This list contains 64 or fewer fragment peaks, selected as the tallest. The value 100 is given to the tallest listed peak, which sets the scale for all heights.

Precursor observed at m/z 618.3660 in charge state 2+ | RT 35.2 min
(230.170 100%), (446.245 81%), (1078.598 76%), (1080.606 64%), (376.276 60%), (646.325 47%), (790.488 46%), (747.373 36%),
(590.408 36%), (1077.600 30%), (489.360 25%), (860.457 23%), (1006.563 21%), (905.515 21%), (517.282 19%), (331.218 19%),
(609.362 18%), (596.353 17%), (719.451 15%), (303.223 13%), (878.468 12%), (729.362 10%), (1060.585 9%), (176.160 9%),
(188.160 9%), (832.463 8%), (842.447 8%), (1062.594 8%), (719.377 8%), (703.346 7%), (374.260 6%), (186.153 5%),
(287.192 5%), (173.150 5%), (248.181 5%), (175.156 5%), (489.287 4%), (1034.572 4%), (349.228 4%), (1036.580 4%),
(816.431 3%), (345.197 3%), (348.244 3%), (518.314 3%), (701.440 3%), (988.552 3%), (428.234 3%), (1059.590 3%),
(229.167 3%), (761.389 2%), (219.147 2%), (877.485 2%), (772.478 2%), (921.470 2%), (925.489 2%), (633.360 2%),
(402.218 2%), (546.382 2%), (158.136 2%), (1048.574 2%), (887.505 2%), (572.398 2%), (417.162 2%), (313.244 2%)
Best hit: (+229.16)-TDAETLK(+229.16), probability 0.99
Elemental formula: C48[13C]8H96N10[15N]2O18
Precursor mass error: -0.0 ppm
Cleavages seen: 6 of 6
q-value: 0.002
Order not shown by the fragments: none
Fragment assignments: cleaved tag at 230.170; a1 at 303.223; b1 at 331.218; y1 at 376.276; DAET internal at 417.162; b2-H2O at 428.234; b2 at 446.245; a3 at 489.287; y2 at 489.360; b3 at 517.282; y3-H2O at 572.398; y3 at 590.408; precursor-H2O^2 at 609.362; b4 at 646.325; y4-H2O at 701.440; a5 at 719.377; y4 at 719.451; b5-H2O at 729.362; b5 at 747.373; y5-H2O at 772.478; y5 at 790.488; a6 at 832.463; b6-H2O at 842.447; b6 at 860.457; y6-H2O at 887.505; y6 at 905.515

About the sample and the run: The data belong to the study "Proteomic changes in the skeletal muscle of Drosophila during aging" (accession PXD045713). Species of origin: Drosophila melanogaster. Sample conditions: run type: fraction series; strain: w1118; material: thorax (skeletal muscle), male; mixed conditions: age 1 week and 8 weeks; fraction: 6. Proteolysis: trypsin. Run on Orbitrap Fusion, fragmented with HCD.